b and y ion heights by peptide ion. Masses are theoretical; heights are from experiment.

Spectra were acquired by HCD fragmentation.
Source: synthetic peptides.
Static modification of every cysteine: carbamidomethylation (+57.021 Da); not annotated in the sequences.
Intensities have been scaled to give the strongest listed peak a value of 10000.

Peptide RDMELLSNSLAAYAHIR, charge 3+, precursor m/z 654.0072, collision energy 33
175.119 : 900 (y1)
213.135 : 300 (y3(2+))
248.653 : 300 (y4(2+))
288.203 : 600 (y2)
323.155 : 200 (b5(2+))
330.185 : 1000 (y5(2+))
365.703 : 900 (y6(2+))
379.697 : 600 (b6(2+))
401.222 : 1000 (y7(2+))
403.176 : 200 (b3)
423.213 : 500 (b7(2+))
425.262 : 1200 (y3)
457.764 : 300 (y8(2+))
480.234 : 200 (b8(2+))
496.299 : 2400 (y4)
523.750 : 3301 (b9(2+))
532.218 : 1400 (b4)
580.292 : 200 (b10(2+))
601.817 : 100 (y11(2+))
615.811 : 300 (b11(2+))
645.302 : 4099 (b5)
659.362 : 4099 (y5)
730.399 : 6899 (y6)
758.387 : 4299 (b6)
801.437 : 10000 (y7)
845.419 : 1801 (b7)
914.521 : 1801 (y8)
959.461 : 1400 (b8)
1001.553 : 900 (y9)
1046.494 : 3201 (b9)
1115.596 : 400 (y10)
1159.578 : 500 (b10)
1202.628 : 600 (y11)
1230.615 : 300 (b11)
1301.652 : 400 (b12)

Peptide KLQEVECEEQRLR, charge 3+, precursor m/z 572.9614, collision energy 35
175.119 : 2000 (y1)
242.186 : 600 (b2)
286.685 : 900 (y4(2+))
288.203 : 500 (y2)
351.206 : 500 (y5(2+))
370.245 : 200 (b3)
415.728 : 100 (y6(2+))
444.304 : 100 (y3)
495.743 : 1899 (y7(2+))
499.287 : 100 (b4)
560.264 : 1000 (y8(2+))
598.356 : 200 (b5)
609.798 : 2600 (y9(2+))
674.320 : 3799 (y10(2+))
701.405 : 200 (y5)
727.398 : 100 (b6)
738.349 : 9399 (y11(2+))
794.891 : 10000 (y12(2+))
990.479 : 200 (y7)

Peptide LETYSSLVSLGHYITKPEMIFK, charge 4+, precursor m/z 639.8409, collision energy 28
147.113 : 700 (y1)
243.134 : 6699 (b2)
294.181 : 600 (y2)
344.182 : 900 (b3)
382.704 : 400 (y6(2+))
555.301 : 1200 (y14(3+))
588.324 : 1000 (y15(3+))
626.018 : 600 (y16(3+))
635.349 : 4199 (y10(2+))
655.029 : 1500 (y17(3+))
684.040 : 3101 (y18(3+))
703.879 : 900 (y11(2+))
732.389 : 3701 (y12(2+))
738.394 : 2200 (y19(3+))
764.401 : 1801 (y6)
772.077 : 4600 (y20(3+))
782.406 : 300 (b14(2+))
788.931 : 2100 (y13(2+))
815.091 : 1000 (y21(3+))
832.447 : 10000 (y14(2+))
881.982 : 6499 (y15(2+))
938.524 : 1801 (y16(2+))
982.040 : 3601 (y17(2+))
993.544 : 600 (y8)
1025.556 : 8999 (y18(2+))
1106.628 : 500 (y9)
1107.087 : 1100 (y19(2+))
1269.691 : 600 (y10)

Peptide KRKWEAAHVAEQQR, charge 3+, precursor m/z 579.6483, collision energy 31
175.119 : 588 (y1)
400.232 : 294 (b6(2+))
431.236 : 883 (y3)
434.225 : 3823 (y7(2+))
435.751 : 1177 (b7(2+))
469.744 : 588 (y8(2+))
504.280 : 9707 (b8(2+))
553.815 : 6470 (b9(2+))
560.279 : 1471 (y4)
589.333 : 1471 (b10(2+))
631.316 : 10000 (y5)
653.854 : 588 (b11(2+))
717.884 : 294 (b12(2+))
726.871 : 588 (y12(2+))
728.420 : 883 (b5)
730.384 : 6470 (y6)
799.457 : 588 (b6)
867.443 : 883 (y7)
870.494 : 1765 (b7)
1007.553 : 294 (b8)

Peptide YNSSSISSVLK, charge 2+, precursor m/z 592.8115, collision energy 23
147.113 : 600 (y1)
260.197 : 600 (y2)
278.114 : 7100 (b2)
359.265 : 200 (y3)
365.146 : 1300 (b3)
446.297 : 500 (y4)
452.178 : 200 (b4)
454.258 : 100 (y9(2+))
511.280 : 400 (y10(2+))
533.329 : 1899 (y5)
539.210 : 100 (b5)
646.413 : 1300 (y6)
652.294 : 100 (b6)
733.445 : 2900 (y7)
820.477 : 2900 (y8)
907.509 : 10000 (y9)
1021.552 : 1500 (y10)
1038.510 : 100 (b10)

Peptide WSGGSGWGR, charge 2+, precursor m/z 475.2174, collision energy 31
175.119 : 900 (y1)
232.140 : 1500 (y2)
274.119 : 800 (b2)
418.220 : 700 (y3)
475.241 : 1801 (y4)
562.273 : 1100 (y5)
619.295 : 2500 (y6)
676.316 : 10000 (y7)
763.348 : 10000 (y8)

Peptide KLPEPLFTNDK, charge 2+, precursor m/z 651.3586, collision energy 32
147.113 : 366 (y1)
242.186 : 1830 (b2)
262.140 : 366 (y2)
376.183 : 610 (y3)
417.721 : 2805 (y7(2+))
468.282 : 244 (b4)
477.230 : 1708 (y4)
530.769 : 2561 (y9(2+))
587.311 : 366 (y10(2+))
624.299 : 2074 (y5)
737.383 : 488 (y6)
834.436 : 10000 (y7)
963.478 : 610 (y8)
1060.531 : 6706 (y9)
1173.615 : 610 (y10)

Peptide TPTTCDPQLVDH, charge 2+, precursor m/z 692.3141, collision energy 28
156.077 : 6401 (y1)
199.108 : 4399 (b2)
271.104 : 7500 (y2)
300.155 : 1600 (b3)
354.687 : 200 (y6(2+))
370.172 : 2700 (y3)
401.203 : 1300 (b4)
483.256 : 1500 (y4)
492.216 : 900 (y8(2+))
542.740 : 700 (y9(2+))
561.234 : 600 (b5)
593.264 : 1200 (y10(2+))
611.315 : 300 (y5)
641.790 : 9302 (y11(2+))
676.261 : 5000 (b6)
708.367 : 10000 (y6)
823.394 : 2300 (y7)
901.372 : 1100 (b8)
983.425 : 3401 (y8)
1014.456 : 900 (b9)
1084.473 : 3301 (y9)
1113.525 : 900 (b10)
1185.521 : 3201 (y10)
1228.551 : 1200 (b11)
1282.573 : 200 (y11)